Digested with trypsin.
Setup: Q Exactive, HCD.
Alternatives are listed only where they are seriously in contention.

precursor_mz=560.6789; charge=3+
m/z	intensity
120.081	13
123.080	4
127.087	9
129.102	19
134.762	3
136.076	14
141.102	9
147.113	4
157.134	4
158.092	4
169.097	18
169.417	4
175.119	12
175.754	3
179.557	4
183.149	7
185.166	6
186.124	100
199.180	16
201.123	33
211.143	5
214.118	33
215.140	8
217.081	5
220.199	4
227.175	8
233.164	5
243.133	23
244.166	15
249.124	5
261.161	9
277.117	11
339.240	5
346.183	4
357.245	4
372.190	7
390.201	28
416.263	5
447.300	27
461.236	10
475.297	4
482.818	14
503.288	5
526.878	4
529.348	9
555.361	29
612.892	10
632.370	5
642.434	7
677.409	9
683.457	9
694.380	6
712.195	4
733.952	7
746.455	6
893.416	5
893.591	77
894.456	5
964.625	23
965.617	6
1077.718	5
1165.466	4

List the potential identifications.
NVIEFLAPLKPVAIR 99%

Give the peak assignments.
F immonium 120.081 | internal AP-CO 141.102 | y1-NH3 158.092 | internal AP 169.097 | y1 175.119 | internal PL-CO 183.149 | a2 186.124 | internal PL 211.143 | b2 214.118 | internal IE-CO 215.140 | internal FL-CO 233.164 | internal IE 243.133 | internal EF-CO 249.124 | internal FL 261.161 | internal EF 277.117 | internal PLK 339.240 | internal IEF-H2O 372.190 | internal IEF 390.201 | y8^2+ 447.300 | internal EFLA 461.236 | y9^2+ 482.818 | internal IEFL 503.288 | y5 555.361 | y11^2+ 612.892 | y12^2+ 677.409 | y6 683.457 | y13^2+ 733.952 | y8 893.591 | y9 964.625 | y10 1077.718